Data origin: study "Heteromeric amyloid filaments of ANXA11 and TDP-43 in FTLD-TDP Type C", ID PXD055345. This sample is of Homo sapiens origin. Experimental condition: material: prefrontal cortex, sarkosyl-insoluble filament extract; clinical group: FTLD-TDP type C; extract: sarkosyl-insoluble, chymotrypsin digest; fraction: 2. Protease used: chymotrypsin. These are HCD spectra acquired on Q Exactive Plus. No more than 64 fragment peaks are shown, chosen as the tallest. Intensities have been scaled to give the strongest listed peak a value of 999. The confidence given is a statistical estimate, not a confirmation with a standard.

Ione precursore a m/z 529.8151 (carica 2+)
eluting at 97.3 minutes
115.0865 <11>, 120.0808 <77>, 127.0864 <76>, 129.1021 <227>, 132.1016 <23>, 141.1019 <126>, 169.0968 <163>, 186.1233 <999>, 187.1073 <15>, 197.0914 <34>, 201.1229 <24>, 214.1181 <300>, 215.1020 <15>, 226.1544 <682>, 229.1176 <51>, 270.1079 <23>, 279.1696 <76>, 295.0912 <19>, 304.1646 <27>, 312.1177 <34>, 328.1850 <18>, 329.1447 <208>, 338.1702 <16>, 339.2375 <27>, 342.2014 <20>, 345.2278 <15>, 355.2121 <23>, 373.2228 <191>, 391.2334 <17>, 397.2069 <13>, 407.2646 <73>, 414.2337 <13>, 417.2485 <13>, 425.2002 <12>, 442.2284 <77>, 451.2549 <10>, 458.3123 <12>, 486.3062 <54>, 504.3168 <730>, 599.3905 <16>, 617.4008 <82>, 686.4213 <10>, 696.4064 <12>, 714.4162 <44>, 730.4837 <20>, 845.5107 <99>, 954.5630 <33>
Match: NVDLIPKFL - 0.99
Formula: C51H83N11O13
Calculated mass: 1057.6172 Da
Error: -1.4 ppm
Observed mass: 1057.616 Da
Residues whose order the peaks leave open: N1-V2
Peaks accounted for:
115.0865 <11> (none), 120.0808 <77> (immonium F), 127.0864 <76> (none), 129.1021 <227> (none), 132.1016 <23> (y1), 141.1019 <126> (none), 169.0968 <163> (none), 186.1233 <999> (a2), 187.1073 <15> (int(VD-CO)), 197.0914 <34> (b2-NH3), 201.1229 <24> (int(DL-CO)), 214.1181 <300> (b2), 215.1020 <15> (int(VD)), 226.1544 <682> (int(PK)), 229.1176 <51> (int(DL)), 270.1079 <23> (none), 279.1696 <76> (y2), 295.0912 <19> (none), 304.1646 <27> (none), 312.1177 <34> (b3-NH3), 328.1850 <18> (int(VDL)), 329.1447 <208> (b3), 338.1702 <16> (none), 339.2375 <27> (int(IPK)), 342.2014 <20> (int(DLI)), 345.2278 <15> (none), 355.2121 <23> (none), 373.2228 <191> (int(PKF)), 391.2334 <17> (none), 397.2069 <13> (none), 407.2646 <73> (y3), 414.2337 <13> (a4), 417.2485 <13> (none), 425.2002 <12> (b4-NH3), 442.2284 <77> (b4), 451.2549 <10> (none), 458.3123 <12> (none), 486.3062 <54> (y4-H2O), 504.3168 <730> (y4), 599.3905 <16> (none), 617.4008 <82> (y5), 686.4213 <10> (none), 696.4064 <12> (none), 714.4162 <44> (none), 730.4837 <20> (y6), 845.5107 <99> (y7), 954.5630 <33> (none)